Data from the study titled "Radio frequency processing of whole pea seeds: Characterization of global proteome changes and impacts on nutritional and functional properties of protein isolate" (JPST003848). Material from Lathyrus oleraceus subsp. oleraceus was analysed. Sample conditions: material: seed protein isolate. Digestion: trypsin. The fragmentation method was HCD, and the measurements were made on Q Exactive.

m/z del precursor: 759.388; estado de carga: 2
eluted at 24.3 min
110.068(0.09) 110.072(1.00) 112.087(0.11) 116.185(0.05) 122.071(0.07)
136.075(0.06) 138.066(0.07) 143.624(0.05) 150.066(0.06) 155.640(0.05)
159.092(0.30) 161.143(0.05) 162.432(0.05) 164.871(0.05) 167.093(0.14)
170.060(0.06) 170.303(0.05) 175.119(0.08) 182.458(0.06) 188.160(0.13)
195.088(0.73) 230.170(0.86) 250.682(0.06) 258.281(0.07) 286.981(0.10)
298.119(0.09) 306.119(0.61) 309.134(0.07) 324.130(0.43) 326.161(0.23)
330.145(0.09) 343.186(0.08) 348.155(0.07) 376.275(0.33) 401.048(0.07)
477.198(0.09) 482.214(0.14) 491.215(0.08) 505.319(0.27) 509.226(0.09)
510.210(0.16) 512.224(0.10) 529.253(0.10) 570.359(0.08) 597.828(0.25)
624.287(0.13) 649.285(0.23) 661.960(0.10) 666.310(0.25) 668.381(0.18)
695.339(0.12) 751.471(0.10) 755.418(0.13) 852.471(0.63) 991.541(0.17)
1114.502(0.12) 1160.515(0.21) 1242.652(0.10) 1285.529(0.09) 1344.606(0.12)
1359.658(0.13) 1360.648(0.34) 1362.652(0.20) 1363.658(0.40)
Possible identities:
1. HGEWRPSYEK[TMT6plex] (prob. 0.99)
Modifications: a TMT 6/10/11-plex tag on K10
Monoisotopic mass: 1516.7626 Da
Matched intensity: 64%
Bonds covered: 8 of 9
Interpreted peaks:
110.068(0.09) [unassigned] 110.072(1.00) [imm. H] 112.087(0.11) [imm. R-NH3] 116.185(0.05) [unassigned] 122.071(0.07) [unassigned]
136.075(0.06) [imm. Y] 138.066(0.07) [unassigned] 143.624(0.05) [unassigned] 150.066(0.06) [unassigned] 155.640(0.05) [unassigned]
159.092(0.30) [imm. W] 161.143(0.05) [unassigned] 162.432(0.05) [unassigned] 164.871(0.05) [unassigned] 167.093(0.14) [a2]
170.060(0.06) [unassigned] 170.303(0.05) [unassigned] 175.119(0.08) [unassigned] 182.458(0.06) [unassigned] 188.160(0.13) [unassigned]
195.088(0.73) [b2] 230.170(0.86) [intact tag] 250.682(0.06) [unassigned] 258.281(0.07) [unassigned] 286.981(0.10) [unassigned]
298.119(0.09) [unassigned] 306.119(0.61) [b3-H2O] 309.134(0.07) [unassigned] 324.130(0.43) [b3] 326.161(0.23) [unassigned]
330.145(0.09) [int PSY-H2O] 343.186(0.08) [int WR] 348.155(0.07) [int PSY] 376.275(0.33) [y1] 401.048(0.07) [unassigned]
477.198(0.09) [int PSYE] 482.214(0.14) [a4] 491.215(0.08) [unassigned] 505.319(0.27) [y2] 509.226(0.09) [unassigned]
510.210(0.16) [b4] 512.224(0.10) [unassigned] 529.253(0.10) [int GEWR] 570.359(0.08) [unassigned] 597.828(0.25) [y7^2]
624.287(0.13) [unassigned] 649.285(0.23) [b5-NH3] 661.960(0.10) [unassigned] 666.310(0.25) [b5] 668.381(0.18) [y3]
695.339(0.12) [unassigned] 751.471(0.10) [unassigned] 755.418(0.13) [y4] 852.471(0.63) [y5] 991.541(0.17) [y6-NH3]
1114.502(0.12) [unassigned] 1160.515(0.21) [unassigned] 1242.652(0.10) [unassigned] 1285.529(0.09) [unassigned] 1344.606(0.12) [unassigned]
1359.658(0.13) [unassigned] 1360.648(0.34) [unassigned] 1362.652(0.20) [unassigned] 1363.658(0.40) [unassigned]